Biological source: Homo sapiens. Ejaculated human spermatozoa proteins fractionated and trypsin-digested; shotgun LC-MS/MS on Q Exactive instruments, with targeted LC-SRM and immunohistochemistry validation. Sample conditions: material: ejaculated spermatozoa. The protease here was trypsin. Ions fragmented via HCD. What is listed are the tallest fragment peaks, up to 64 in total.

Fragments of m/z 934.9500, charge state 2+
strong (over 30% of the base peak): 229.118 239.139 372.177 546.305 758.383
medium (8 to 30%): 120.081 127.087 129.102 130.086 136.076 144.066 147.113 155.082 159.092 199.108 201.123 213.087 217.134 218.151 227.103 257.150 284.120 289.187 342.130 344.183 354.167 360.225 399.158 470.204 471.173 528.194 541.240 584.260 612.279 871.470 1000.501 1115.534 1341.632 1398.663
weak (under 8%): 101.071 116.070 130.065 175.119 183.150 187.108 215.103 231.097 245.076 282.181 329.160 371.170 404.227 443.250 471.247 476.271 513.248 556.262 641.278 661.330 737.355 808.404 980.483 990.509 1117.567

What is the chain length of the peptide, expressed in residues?
Residues: 17.

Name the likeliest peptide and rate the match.
(ac)-TLDVGPEDELPDWAAAK, confident

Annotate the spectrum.
m/z 116.070: a1
m/z 127.087: internal GP-CO
m/z 129.102: y1-H2O
m/z 130.086: y1-NH3
m/z 144.066: b1
m/z 147.113: y1
m/z 155.082: internal GP
m/z 159.092: imm. W
m/z 187.108: internal DV-CO
m/z 199.108: internal PE-CO
m/z 201.123: y2-NH3
m/z 213.087: internal PD
m/z 215.103: internal DV
m/z 218.151: y2
m/z 227.103: internal PE
m/z 229.118: internal LD
m/z 239.139: b2-H2O
m/z 245.076: internal ED
m/z 257.150: b2
m/z 289.187: y3
m/z 329.160: internal WAA
m/z 342.130: internal PED
m/z 344.183: a3
m/z 354.167: b3-H2O
m/z 360.225: y4
m/z 372.177: b3
m/z 443.250: a4
m/z 470.204: internal PDWA
m/z 471.173: internal PEDE
m/z 471.247: b4
m/z 541.240: internal PDWAA
m/z 546.305: y5
m/z 584.260: internal PEDEL
m/z 612.279: internal PDWAAA
m/z 661.330: y6
m/z 758.383: y7
m/z 871.470: y8
m/z 1000.501: y9
m/z 1115.534: y10
m/z 1341.632: y12
m/z 1398.663: y13

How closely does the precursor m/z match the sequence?
The calculated value is m/z 934.9493, and the resulting error is +0.8 ppm.

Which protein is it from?
Phosphorylase b kinase gamma catalytic chain, liver/testis isoform (PHKG2, P15735), residues 2 to 18.

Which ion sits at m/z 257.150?
m/z 257.150: b2, the first 2 residues (TL), charge 1+.

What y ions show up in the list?
y1, y2, y3, y4, y5, y6, y7, y8, y9, y10, y12 and y13.